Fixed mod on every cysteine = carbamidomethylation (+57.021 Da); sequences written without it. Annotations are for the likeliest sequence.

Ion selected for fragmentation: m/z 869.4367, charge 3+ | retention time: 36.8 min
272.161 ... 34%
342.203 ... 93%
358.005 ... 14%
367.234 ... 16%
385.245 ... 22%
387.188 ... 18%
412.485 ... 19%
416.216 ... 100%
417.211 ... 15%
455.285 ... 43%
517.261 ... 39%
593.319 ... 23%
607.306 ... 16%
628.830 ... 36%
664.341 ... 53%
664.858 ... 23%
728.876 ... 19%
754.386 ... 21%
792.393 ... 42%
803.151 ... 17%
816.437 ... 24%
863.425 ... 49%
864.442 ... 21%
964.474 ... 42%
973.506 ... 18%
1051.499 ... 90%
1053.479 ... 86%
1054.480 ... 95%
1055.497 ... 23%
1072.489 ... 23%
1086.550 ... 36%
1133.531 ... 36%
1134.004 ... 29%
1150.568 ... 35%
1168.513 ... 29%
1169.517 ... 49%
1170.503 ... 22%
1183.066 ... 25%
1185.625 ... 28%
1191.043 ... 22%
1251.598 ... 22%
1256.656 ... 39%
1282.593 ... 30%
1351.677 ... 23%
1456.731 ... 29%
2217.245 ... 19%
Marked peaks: 416.22 y4; 1054.48 y21-NH3++; 1051.50 y10; 664.34 y6; 863.43 y8; 792.39 y7; 964.47 y9; 517.26 y5; 1256.66 b13; 1086.55 b11; 1133.53 y11-NH3; 1150.57 y11; 272.16 b3; 1456.73 b15; 1185.63 b12; 385.25 b4; 387.19 int TDVA; 367.23 b4-H2O
Putative peptide: LGTLPSGPFTDVAAEVSTAQFTPDGK
Posterior probability: 99%
Mods: none
Monoisotopic mass: 2605.2912 Da
Share of listed intensity explained: 50%
Bond coverage: 13 of 25
Protein: Adventurous gliding motility protein AglU (aglU, Q1D806)
Position in protein: 193-218
Organism: Myxococcus xanthus
Measured neutral mass: 2605.288 Da

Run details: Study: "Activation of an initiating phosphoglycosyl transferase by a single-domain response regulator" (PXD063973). The sample is from Myxococcus xanthus DK 1622. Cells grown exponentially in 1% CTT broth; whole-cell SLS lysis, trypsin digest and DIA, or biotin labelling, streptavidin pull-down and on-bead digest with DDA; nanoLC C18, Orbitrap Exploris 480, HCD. Recorded for this sample: strain: DK1622 background; material: cells. The protease here was trypsin. Data were collected with HCD fragmentation on Orbitrap Exploris 480.